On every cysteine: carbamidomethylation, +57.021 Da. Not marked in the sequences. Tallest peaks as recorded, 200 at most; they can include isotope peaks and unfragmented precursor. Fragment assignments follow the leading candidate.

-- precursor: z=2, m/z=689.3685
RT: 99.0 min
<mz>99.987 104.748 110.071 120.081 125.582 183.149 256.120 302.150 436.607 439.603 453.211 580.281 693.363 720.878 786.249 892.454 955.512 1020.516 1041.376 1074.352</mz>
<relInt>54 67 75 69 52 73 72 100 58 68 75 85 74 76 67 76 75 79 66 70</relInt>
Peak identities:
ion	m/z
F immonium	120.081
a2	183.149
int PFG	302.150
y5	580.281
y6	693.363
y8	892.454
y10	1020.516
Possible identities:
  LPFGAAQIGNSFR: 90%
Formula: C63H96N18O17; Calculated mass: 1376.7201 Da; Precursor mass error: +1.7 ppm; Explained intensity: 39%; Bonds covered: 4 of 12; Taxon: Sparus aurata; Measured neutral mass: 1376.722 Da; Residues the ladder does not order: L1-F3, G4-A5, A6-Q7, G9-R13

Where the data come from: Sample organism: Sparus aurata. Conditions of this sample: material: liver; trial: overcrowding; time: 54 days. Protease: trypsin. Which instrument? Q Exactive.